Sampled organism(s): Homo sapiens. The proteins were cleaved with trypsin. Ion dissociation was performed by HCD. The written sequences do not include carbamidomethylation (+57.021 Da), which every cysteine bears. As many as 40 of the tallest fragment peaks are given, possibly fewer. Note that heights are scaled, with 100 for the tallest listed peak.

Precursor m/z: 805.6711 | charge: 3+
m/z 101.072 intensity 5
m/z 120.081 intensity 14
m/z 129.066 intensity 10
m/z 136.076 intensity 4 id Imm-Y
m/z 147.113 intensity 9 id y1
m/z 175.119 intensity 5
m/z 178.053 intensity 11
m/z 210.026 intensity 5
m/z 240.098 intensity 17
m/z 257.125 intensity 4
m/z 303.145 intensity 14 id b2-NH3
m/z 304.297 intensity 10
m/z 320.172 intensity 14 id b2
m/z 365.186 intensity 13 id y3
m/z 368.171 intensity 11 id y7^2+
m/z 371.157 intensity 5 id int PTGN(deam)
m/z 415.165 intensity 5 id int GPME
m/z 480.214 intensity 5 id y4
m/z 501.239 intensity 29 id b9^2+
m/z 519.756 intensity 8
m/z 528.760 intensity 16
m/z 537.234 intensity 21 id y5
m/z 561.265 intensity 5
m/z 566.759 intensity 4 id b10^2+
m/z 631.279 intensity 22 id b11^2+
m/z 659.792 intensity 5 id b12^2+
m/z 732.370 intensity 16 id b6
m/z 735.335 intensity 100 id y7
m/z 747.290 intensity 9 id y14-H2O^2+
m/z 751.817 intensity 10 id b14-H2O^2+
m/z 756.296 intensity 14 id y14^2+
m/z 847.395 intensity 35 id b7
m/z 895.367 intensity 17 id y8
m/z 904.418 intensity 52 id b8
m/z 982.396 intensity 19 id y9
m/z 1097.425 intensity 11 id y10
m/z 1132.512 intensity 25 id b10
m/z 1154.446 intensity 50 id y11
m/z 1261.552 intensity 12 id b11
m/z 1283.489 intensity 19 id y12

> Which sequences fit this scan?
YRPDSLDGPMEGDSCPTGN(deam)SMK (high, 99%)

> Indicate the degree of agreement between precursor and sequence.
The expected m/z is 805.6681, making the error +3.7 ppm.

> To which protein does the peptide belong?
RecQ-like DNA helicase BLM (BLM, P54132), residues 430 to 451.

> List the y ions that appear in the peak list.
y1, y3, y4, y5, y7, y8, y9, y10, y11, y12 and y14.